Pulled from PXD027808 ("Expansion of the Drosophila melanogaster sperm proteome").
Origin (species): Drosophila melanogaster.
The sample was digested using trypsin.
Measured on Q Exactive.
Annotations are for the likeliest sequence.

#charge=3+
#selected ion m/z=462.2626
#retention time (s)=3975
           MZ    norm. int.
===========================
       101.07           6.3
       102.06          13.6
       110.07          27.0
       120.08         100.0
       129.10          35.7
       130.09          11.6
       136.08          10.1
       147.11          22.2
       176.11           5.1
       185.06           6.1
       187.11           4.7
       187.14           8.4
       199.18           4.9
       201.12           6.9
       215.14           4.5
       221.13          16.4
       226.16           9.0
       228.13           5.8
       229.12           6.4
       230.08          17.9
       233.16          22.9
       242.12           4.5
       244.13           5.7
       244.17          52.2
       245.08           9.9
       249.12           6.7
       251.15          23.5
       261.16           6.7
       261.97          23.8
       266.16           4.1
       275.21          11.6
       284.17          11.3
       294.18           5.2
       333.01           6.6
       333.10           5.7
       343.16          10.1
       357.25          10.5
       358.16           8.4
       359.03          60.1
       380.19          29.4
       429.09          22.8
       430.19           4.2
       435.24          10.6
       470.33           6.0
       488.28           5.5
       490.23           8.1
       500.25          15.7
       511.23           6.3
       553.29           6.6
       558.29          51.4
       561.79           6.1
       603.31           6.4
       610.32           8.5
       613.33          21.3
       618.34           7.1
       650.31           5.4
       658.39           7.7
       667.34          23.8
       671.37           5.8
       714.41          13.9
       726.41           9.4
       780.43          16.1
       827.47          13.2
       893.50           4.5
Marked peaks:
y2 244.17
b5 558.29
y1-H2O 129.10
y1 147.11
y6 714.41
imm E 102.06
y1-NH3 130.09
y3 357.25
y2-H2O 226.16
y4 470.33
b6 671.37
Call: KLNSDIDELLPK, 99%
Mods: none
Elemental formula: C61H105N15O21
Calculated mass: 1383.7609 Da
Share of listed intensity explained: 25%
Cleavages seen: 6 of 11
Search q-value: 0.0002
From protein: Dynein heavy chain at 62B (Dhc62B, Q7KVA7)
Taxon: Drosophila melanogaster
Order not fixed by the main ion series: K1-D5, D7-E8
Further peaks fit a co-eluting peptide: IHEMQETFTILSEHK (4+, m/z 461.48): b2 251.15, y2 284.17, b3 380.19, y4 500.25, b4 511.23, y5 613.33, y6 726.41